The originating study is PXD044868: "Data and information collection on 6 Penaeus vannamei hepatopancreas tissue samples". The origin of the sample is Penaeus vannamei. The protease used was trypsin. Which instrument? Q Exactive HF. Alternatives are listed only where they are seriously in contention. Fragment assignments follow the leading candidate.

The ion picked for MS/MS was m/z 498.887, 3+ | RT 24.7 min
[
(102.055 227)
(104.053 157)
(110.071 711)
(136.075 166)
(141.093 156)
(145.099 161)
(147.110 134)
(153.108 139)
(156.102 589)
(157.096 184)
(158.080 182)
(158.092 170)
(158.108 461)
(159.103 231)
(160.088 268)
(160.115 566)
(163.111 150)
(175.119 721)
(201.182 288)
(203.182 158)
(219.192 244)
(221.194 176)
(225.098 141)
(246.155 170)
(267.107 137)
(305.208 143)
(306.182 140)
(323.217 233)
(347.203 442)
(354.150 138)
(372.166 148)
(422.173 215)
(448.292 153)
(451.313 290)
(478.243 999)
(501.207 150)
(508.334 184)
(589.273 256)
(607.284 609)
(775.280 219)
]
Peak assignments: 175.119 is y1 | 246.155 is y2 | 347.203 is y3 | 478.243 is y4 | 607.284 is y5 | 372.166 is b3 | 501.207 is b4 | 775.280 is b6 | 158.092 is y1-NH3 | 589.273 is y5-H2O | 225.098 is internal-SH | 267.107 is internal-HE | 102.055 is E immonium | 104.053 is M immonium | 110.071 is H immonium
Ranked matches: {"FSHEC[Carbamidomethyl]NLEMTAR": "99%"}
Monoisotopic mass: 1493.6391 Da; Matched intensity: 48%; Source protein: Angiotensin-converting enzyme (C7M84_002895, A0A3R7PPB7); Order taken from the database: F1-H3, C5-N6